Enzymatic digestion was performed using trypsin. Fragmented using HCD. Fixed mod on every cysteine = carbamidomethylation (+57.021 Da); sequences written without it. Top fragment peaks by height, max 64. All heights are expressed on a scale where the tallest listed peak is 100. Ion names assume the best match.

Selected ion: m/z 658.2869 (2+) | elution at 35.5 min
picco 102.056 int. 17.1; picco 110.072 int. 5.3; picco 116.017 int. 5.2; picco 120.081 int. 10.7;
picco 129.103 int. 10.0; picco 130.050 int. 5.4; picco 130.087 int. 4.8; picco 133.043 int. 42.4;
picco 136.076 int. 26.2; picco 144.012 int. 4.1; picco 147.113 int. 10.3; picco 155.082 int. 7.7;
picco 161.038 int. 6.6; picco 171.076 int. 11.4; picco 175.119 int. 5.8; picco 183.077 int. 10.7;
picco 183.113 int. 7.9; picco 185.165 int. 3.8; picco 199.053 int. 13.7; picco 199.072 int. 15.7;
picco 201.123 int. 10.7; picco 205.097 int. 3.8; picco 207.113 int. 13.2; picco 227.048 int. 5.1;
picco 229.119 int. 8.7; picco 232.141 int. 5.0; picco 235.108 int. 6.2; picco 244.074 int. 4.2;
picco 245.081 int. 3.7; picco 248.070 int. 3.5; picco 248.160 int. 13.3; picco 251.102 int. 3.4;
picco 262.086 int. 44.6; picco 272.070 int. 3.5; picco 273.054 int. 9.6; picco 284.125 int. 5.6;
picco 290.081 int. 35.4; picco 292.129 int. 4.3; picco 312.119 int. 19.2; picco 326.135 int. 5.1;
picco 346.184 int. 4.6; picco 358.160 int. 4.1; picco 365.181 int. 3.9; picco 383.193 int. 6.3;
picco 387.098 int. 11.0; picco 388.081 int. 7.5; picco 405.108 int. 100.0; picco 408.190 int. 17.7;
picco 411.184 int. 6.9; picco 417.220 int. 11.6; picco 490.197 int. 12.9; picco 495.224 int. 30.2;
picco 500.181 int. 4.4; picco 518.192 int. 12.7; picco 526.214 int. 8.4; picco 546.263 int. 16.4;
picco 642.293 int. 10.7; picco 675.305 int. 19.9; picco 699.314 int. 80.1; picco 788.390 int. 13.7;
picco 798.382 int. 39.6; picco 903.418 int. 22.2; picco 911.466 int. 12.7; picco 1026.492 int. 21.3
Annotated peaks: 147.113 [y1+ +K] | 248.160 [y2+ +T] | 408.190 [y3+ +C] | 495.224 [y4+ +S] | 642.293 [y5+ +F] | 699.314 [y6+ +G] | 798.382 [y7+ +V] | 911.466 [y8+ +L] | 1026.492 [y9+ +D] | 290.081 [b2+ +CE] | 405.108 [b3+ +D] | 518.192 [b4+ +L] | 129.103 [y1-H2O+] | 130.087 [y1-NH3+] | 272.070 [b2-H2O+] | 387.098 [b3-H2O+] | 500.181 [b4-H2O+] | 133.043 [a1+] | 262.086 [a2+] | 490.197 [a4+] | 201.123 [internal DL-CO] | 205.097 [internal GF] | 207.113 [internal FS-CO] | 229.119 [internal DL] | 235.108 [internal FS] | 248.070 [internal SC] | 292.129 [internal GFS] | 358.160 [internal EDL] | 102.056 [immonium E] | 120.081 [immonium F]
Candidate: CEDLVGFSCTK [very strong, 99%]
Modified residues: only the fixed ones; Formula: C54H86N14O20S2; Bonds covered: 9 of 10; Stretches of unproven order: C1-E2